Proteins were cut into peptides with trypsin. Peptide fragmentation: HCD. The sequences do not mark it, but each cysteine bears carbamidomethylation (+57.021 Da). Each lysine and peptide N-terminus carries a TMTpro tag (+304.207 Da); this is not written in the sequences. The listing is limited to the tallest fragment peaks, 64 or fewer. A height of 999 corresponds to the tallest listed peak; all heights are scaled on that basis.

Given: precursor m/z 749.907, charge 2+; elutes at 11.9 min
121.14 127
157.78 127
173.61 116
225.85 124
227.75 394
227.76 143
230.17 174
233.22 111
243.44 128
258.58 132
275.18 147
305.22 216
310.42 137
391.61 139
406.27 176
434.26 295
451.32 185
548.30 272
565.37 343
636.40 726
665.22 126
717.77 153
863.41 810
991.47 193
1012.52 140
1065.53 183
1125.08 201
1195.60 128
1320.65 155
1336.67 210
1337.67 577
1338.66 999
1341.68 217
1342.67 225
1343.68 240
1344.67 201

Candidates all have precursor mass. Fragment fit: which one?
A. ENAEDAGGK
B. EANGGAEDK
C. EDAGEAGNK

(A)
Counting the matched b and y ions gives 7 for A, 3 for B and 4 for C.

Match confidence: strong, 90%
Labelled peaks:
whole tag 305.22
a1+ 406.27
b1+ 434.26
y1+ 451.32
b2+ 548.30
y3+ 565.37
y4+ 636.40
b5+ 863.41
b7+ 991.47